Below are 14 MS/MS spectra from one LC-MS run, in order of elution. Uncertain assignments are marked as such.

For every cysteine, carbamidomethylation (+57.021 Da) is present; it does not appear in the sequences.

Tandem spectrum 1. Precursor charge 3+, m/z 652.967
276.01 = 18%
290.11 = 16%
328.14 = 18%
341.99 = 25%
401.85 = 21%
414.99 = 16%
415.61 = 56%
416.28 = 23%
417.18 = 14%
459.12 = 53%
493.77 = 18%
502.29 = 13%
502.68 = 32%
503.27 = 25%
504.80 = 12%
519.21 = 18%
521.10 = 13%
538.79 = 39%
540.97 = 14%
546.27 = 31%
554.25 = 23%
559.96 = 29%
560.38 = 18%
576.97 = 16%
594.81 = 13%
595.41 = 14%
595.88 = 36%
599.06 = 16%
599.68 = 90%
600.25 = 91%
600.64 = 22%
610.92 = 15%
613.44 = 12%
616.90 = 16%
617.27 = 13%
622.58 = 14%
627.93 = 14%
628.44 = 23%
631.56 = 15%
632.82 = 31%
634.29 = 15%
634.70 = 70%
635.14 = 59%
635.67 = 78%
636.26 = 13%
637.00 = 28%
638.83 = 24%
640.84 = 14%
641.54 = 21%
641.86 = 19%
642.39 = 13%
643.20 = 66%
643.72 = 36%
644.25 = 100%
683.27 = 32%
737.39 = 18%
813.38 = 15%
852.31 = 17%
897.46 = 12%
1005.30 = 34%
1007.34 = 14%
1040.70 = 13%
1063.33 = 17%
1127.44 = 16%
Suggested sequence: GRSGSTHFSSTDSGNFQGK, probability 0.70; something else, probability 0.30
Peak assignments: b8(2+) (415.61) | b9(2+) (459.12) | b10-18(2+) or b15(3+) (493.77) | b10(2+) (502.68) | y10(2+) (521.10) | b6 (546.27) | b12(2+) (610.92) | y18(3+) (634.29) | b7 or b14(2+) (683.27) | y7 (737.39) | b16(2+) or b8-17 (813.38) | y8 (852.31) | y11 (1127.44)

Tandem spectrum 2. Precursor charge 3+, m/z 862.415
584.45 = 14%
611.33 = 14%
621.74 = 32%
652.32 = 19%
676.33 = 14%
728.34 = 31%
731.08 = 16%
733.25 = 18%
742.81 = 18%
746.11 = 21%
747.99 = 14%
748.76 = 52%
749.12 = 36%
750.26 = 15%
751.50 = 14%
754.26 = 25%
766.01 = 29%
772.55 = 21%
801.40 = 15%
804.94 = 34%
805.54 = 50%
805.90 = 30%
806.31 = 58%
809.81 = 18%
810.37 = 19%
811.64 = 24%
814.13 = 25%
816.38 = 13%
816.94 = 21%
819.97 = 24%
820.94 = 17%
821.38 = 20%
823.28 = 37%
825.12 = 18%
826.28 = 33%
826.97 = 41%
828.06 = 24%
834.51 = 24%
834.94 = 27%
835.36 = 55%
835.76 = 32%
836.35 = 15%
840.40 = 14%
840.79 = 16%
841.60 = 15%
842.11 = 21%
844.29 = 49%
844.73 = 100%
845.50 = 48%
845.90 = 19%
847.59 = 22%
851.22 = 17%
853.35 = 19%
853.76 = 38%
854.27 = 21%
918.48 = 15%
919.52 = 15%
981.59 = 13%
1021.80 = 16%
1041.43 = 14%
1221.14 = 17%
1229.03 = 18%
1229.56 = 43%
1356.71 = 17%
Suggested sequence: KGTGTANQCPTIDGGSETFSFKPGK, probability 0.50; something else, probability 0.50
Peak assignments: y12(2+) (621.74) | y7 (810.37) | y24(3+) (819.97) | y16(2+) (834.51) | b9 (918.48) | y24(2+) (1229.03) | y13 (1356.71)

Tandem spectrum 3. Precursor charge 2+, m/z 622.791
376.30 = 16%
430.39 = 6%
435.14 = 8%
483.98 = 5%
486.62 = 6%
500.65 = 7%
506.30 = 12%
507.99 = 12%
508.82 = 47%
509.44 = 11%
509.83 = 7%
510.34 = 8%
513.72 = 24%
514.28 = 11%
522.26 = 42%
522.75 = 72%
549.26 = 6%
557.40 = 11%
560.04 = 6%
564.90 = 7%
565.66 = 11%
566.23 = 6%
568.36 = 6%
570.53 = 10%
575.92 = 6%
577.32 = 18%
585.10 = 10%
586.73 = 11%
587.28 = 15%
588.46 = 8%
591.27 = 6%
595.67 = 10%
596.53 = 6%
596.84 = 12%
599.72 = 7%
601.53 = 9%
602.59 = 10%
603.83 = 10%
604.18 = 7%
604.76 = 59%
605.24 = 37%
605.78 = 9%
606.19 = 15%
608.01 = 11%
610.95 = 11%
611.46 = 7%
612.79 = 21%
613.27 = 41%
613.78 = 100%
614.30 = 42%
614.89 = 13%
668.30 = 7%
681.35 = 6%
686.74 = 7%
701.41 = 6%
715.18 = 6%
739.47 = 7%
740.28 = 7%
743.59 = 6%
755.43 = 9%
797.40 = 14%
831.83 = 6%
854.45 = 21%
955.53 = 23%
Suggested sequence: AFATGGYAAMQ[Deamidated]R, probability 0.95
Peak assignments: b5-18 (430.39) | y3 (435.14) | y4 (506.30) | y5 (577.32) | p-18(2+) (613.78) | b7 (668.30) | b8 (739.47) | y7 (797.40) | y8 (854.45) | y9 (955.53)

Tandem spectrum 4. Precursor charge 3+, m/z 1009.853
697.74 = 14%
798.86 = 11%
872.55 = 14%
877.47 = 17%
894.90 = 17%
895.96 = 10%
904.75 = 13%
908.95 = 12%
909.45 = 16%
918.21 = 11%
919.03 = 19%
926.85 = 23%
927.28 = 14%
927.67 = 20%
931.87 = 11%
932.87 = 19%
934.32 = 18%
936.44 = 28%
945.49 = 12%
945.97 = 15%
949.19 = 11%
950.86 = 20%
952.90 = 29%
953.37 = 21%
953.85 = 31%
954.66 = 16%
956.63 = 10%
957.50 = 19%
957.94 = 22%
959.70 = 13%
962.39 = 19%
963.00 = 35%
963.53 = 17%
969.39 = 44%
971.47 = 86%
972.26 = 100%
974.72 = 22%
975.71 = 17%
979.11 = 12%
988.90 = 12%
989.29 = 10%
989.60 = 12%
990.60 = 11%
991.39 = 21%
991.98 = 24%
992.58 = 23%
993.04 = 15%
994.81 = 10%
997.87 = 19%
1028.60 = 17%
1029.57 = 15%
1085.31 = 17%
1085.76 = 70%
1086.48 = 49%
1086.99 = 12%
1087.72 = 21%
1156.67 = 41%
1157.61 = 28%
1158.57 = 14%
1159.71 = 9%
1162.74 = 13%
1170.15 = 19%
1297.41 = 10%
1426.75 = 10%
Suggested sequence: QHPTGSASTTGISSVTTGTVAGPEITQSVVR isolated at M+1, probability 0.60; something else, probability 0.40
Peak assignments: b21(2+) (971.47) | y9 (1028.60) | y10 (1085.76) | y11 (1156.67) | y11 M+1 (1157.61) | b30(2+) (1426.75)

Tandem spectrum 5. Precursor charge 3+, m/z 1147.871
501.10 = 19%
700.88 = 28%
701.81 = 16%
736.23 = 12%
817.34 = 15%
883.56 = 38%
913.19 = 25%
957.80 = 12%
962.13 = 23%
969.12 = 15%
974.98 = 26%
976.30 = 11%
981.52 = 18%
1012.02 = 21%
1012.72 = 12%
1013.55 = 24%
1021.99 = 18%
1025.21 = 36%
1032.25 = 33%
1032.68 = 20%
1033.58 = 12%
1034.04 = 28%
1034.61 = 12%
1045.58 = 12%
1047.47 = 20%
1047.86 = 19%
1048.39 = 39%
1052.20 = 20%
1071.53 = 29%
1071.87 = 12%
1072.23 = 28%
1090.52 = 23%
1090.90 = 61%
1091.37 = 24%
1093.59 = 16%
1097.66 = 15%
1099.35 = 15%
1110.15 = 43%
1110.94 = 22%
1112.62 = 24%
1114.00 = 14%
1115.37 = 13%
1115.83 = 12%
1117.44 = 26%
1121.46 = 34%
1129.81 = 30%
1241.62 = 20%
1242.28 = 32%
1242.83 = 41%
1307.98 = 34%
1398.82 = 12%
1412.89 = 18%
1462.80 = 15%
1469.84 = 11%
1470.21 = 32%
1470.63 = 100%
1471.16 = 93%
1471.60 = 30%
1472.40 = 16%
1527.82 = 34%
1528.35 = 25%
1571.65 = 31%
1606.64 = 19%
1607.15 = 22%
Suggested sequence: VEASNPNDMTGETGTLGYMAPEVLNGNPYNRK isolated at M+2, probability 0.55; VEASNPN[Deamidated]DMTGETGTLGYMAPEVLNGNPYNRK isolated at M+1, probability 0.25; VEASN[Deamidated]PNDMTGETGTLGYMAPEVLNGNPYNRK isolated at M+1, probability 0.05
Deamidation and a 13C precursor both add about 1 Da.
Peak assignments for the first candidate: b5 (501.10) | y12(2+) (700.88) | y15(2+) (883.56) | y19(2+) or y29(3+) (1047.47) | b11-17 (1099.35) | y23(2+) (1241.62) | y27(2+) (1470.63) | y30(2+) (1606.64)

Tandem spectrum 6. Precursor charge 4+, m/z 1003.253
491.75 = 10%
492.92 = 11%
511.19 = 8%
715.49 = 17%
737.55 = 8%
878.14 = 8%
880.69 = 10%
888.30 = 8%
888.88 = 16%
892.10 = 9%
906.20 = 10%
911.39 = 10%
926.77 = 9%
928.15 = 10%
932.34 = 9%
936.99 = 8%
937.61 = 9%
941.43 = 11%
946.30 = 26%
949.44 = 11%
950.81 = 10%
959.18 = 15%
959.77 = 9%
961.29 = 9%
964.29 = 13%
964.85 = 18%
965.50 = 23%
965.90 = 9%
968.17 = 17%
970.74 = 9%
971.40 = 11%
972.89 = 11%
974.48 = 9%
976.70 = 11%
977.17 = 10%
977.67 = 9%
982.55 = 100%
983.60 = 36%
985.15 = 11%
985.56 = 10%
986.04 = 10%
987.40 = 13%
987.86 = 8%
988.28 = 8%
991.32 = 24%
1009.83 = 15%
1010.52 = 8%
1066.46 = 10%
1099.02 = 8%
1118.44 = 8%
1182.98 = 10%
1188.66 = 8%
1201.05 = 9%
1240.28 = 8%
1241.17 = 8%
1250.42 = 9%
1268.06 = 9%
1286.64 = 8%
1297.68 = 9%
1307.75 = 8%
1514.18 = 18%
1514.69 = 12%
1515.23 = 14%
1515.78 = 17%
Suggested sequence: ANVILPASAFTEKEGTYENTEGFTQQTVPAVPTVGDAR isolated at M+1, probability 0.55; something else, probability 0.45
Peak assignments: y10(2+) (491.75) | b5 (511.19) | y7 (715.49) | y18(2+) (936.99) | y10-17 (965.50) | y10 (982.55) | y10 M+1 (983.60) | y19(2+) (987.40) | b28(2+) (1514.18)

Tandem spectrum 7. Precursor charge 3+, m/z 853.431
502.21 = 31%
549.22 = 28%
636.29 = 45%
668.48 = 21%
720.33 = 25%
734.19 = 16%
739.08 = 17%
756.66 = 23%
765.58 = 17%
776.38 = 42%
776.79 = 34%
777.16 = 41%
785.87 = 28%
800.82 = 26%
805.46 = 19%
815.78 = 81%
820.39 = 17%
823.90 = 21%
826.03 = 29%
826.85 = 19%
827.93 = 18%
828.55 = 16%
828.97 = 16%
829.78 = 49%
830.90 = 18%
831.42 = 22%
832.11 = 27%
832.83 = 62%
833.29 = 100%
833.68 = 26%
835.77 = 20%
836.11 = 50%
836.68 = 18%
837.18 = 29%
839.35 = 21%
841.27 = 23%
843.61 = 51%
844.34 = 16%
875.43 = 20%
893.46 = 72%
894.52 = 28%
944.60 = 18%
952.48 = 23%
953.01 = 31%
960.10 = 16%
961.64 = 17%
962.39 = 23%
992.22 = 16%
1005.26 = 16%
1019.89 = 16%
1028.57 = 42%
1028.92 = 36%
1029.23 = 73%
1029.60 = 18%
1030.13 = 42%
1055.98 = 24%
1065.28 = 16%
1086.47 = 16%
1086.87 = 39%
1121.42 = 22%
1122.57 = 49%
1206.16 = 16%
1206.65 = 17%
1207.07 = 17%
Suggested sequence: DAEADPSSALRPVEIIGTVSCIEK isolated at M+1, probability 0.40; something else, probability 0.60
Peak assignments: b5 (502.21) | y4 (549.22) | y5 (636.29) | b14(2+) (720.33) | b15(2+) (776.38) | b16(2+) (833.29) | b9 (844.34) | y8-18 (875.43) | y8 (893.46) | y8 M+1 (894.52) | b19(2+) (961.64) | b20(2+) (1005.26) | y19(2+) (1028.57) | b23(2+) (1206.16)

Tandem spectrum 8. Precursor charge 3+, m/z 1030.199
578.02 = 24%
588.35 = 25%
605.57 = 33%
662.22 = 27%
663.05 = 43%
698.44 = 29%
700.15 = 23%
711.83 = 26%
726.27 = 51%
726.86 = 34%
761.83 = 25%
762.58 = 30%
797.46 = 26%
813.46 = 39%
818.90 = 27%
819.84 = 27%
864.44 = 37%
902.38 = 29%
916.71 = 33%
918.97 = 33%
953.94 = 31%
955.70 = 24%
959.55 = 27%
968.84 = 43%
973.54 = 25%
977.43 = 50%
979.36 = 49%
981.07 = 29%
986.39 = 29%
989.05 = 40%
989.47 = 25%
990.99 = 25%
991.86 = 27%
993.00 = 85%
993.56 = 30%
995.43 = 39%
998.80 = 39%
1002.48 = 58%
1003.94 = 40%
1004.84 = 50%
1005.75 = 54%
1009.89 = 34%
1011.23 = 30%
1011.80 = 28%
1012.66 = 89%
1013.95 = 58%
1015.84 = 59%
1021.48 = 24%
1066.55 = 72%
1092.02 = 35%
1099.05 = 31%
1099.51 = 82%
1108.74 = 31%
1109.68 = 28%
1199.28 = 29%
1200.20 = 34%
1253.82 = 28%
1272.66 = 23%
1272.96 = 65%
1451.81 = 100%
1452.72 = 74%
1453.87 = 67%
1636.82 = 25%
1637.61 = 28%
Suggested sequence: VRGEEEIPDGAVAVLTPDMPDVLSHVSVR isolated at M+1, probability 0.35; something else, probability 0.65
Peak assignments: b13(2+) (662.22) | b6 (700.15) | b14(2+) (711.83) | y21(3+) or y13(2+) (726.86) | y7 (797.46) | b7 (813.46) | b16(2+) (818.90) | y17(2+) (918.97) | y9-18 (993.56) | y19(2+) (1003.94) | y9 (1011.80) | y10 (1108.74) | y13 (1451.81) | y13 M+1 (1452.72) | b16 (1636.82)

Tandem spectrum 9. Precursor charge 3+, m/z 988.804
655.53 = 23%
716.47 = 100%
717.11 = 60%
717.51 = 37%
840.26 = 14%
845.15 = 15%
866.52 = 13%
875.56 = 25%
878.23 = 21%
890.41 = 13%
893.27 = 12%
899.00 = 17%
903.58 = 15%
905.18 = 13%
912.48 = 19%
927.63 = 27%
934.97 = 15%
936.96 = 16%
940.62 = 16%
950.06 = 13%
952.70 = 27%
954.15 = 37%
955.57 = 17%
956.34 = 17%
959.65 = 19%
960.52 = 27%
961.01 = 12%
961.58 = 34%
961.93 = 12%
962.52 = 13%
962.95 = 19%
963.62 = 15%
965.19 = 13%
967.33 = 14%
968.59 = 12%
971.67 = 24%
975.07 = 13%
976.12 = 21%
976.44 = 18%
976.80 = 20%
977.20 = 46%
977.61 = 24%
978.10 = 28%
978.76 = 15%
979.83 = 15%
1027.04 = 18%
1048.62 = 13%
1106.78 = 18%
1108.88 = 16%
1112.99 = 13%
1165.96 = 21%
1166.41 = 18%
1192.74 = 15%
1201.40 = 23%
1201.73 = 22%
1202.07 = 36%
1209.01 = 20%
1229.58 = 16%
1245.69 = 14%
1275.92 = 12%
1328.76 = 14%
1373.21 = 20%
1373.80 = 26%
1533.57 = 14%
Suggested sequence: TAENFANYTGDQGYPGGRFFDPLGLAGK isolated at M+1, probability 0.35; TAENFAN[Deamidated]YTGDQGYPGGRFFDPLGLAGK, probability 0.25; TAEN[Deamidated]FANYTGDQGYPGGRFFDPLGLAGK, probability 0.05; something else, probability 0.35
Peak assignments for the first candidate: y7 (655.53) | y14(2+) (716.47) | y17(2+) (890.41) | y19(2+) (976.80) | y20(2+) (1027.04) | y21(2+) (1108.88) | y22(2+) (1165.96) | b11-18 (1166.41) | y23(2+) (1201.40)

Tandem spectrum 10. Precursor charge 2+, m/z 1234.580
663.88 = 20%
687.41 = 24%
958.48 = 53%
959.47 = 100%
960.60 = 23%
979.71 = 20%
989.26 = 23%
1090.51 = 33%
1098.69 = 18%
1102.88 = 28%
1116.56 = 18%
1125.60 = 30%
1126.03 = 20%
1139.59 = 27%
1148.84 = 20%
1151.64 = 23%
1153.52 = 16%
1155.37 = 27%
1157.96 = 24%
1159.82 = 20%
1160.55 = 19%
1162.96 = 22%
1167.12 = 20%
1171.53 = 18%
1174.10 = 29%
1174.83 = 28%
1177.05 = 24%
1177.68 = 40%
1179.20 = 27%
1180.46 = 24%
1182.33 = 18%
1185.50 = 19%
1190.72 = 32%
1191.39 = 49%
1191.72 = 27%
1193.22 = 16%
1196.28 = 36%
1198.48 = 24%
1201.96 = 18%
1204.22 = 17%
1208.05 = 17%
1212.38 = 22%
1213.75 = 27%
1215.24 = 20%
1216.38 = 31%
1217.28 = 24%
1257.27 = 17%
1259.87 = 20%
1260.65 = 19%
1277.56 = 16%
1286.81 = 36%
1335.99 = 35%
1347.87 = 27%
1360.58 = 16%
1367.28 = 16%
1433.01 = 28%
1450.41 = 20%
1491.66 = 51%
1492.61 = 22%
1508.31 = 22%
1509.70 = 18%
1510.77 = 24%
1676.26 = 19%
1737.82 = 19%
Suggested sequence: SAAEEALQSFSGVTMPN[Deamidated]AEQPFR, probability 0.35; SAAEEALQSFSGVTMPNAEQ[Deamidated]PFR, probability 0.25; something else, probability 0.40
The doubt is over which residue is modified.
Peak assignments for the first candidate: y8 (959.47) | y8 M+1 (960.60) | y9 (1090.51) | b12-18 (1160.55) | y10 or y22(2+) (1191.39) | b13 (1277.56) | y12 (1347.87) | b14-18 (1360.58) | b15-18 (1491.66) | b15-18 M+1 (1492.61) | b15 (1509.70)

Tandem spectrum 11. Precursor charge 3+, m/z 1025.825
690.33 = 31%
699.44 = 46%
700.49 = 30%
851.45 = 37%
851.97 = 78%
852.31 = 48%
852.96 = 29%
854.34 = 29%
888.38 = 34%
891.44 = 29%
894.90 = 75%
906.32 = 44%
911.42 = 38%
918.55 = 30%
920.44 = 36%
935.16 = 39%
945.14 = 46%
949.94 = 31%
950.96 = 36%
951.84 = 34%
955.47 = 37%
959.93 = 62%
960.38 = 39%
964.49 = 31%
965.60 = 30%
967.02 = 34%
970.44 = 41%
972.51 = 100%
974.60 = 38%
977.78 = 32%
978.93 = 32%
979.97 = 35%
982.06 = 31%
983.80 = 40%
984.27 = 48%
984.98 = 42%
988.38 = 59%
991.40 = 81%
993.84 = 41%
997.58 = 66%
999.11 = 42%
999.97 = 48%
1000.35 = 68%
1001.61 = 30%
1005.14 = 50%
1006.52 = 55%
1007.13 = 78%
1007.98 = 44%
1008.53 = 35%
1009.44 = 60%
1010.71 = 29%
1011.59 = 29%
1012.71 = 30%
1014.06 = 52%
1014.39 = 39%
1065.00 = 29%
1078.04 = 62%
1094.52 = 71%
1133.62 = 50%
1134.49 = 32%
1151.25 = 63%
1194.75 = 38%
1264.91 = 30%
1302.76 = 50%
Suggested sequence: no reliable match

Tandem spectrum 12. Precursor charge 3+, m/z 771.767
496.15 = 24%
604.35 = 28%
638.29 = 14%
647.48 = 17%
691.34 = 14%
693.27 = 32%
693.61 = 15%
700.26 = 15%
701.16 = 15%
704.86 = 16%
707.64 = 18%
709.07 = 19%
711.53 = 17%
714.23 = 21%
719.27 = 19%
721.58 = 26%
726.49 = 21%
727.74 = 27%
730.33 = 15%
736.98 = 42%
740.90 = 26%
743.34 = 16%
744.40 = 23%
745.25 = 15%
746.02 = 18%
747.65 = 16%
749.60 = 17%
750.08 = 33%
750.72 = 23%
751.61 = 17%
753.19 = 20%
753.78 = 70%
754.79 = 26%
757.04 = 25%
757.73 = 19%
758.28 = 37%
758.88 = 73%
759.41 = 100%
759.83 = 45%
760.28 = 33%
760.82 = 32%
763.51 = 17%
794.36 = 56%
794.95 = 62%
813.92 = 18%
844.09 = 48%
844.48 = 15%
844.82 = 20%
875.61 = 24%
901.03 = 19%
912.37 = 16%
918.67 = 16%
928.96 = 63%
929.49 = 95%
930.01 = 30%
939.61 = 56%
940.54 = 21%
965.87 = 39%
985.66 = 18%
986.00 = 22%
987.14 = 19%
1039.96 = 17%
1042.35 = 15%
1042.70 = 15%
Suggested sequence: QTLLGLVAPPELVEELKSTM[Oxidation]K isolated at M+1, probability 0.65; something else, probability 0.35
Peak assignments: y13(2+) (758.88) | y14(2+) (794.36) | y15(2+) (844.09) | y17(2+) (929.49) | y18(2+) (985.66) | y19(2+) (1042.35)

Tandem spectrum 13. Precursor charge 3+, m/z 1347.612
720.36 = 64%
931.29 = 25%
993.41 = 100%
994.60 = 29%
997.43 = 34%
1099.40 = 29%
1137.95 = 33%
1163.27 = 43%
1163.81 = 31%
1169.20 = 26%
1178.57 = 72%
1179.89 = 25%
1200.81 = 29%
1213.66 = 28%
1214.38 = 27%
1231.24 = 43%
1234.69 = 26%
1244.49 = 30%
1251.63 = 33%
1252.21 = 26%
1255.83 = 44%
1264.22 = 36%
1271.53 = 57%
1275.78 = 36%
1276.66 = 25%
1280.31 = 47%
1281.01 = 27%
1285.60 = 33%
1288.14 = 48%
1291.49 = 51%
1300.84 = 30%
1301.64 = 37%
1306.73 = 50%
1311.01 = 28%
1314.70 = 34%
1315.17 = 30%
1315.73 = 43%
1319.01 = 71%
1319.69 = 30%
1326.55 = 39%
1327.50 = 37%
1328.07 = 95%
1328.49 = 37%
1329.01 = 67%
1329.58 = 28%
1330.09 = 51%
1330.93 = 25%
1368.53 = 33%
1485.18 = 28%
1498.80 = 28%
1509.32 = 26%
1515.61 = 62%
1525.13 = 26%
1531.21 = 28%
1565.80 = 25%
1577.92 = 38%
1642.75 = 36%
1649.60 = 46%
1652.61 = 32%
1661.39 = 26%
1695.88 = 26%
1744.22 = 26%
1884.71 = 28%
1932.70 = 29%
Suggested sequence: DMSTGHGVATAMPEQPTNIATTCAPESSSGSLHDLPSER isolated at M+1, probability 0.60; CFSDRM[Oxidation]MLYYDPDLDDYQNAPGVQTRVPHFGSTK isolated at M+1, probability 0.05; something else, probability 0.35
Another sequence also explains some of the peaks.
Peak assignments for the first candidate: y33(3+) (1137.95) | y24(2+) (1264.22) | y25(2+) (1328.07) | b30-18(2+) (1485.18)

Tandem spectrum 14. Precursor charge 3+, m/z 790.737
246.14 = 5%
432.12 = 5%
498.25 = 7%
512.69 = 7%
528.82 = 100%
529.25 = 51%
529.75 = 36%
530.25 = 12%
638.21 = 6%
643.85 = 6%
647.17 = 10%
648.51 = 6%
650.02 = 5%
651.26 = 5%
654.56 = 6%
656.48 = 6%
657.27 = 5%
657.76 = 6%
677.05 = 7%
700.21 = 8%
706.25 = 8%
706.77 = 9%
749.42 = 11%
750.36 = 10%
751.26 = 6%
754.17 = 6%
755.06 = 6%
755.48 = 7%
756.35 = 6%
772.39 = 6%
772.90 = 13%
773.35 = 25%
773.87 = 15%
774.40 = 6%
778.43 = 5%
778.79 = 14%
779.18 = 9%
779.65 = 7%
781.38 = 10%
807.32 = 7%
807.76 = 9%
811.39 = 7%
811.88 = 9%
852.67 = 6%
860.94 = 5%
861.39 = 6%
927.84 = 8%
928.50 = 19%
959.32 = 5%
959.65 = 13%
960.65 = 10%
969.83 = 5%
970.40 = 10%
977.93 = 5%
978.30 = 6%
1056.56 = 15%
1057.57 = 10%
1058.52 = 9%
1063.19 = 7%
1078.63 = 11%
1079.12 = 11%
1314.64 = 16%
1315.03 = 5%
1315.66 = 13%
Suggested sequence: unknown

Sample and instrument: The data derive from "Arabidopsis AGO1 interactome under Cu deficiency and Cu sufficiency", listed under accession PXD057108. organism=Arabidopsis thaliana. Recorded for this sample: strain: Col-0; material: seedlings; time: 12 days growth; extract: Strep-Tactin affinity purification of TST-AGO1 complexes. Digest: trypsin. Precursors were fragmented using CID; instrument: Orbitrap Fusion. Fragment masses are of low resolution, good to about 0.5 m/z.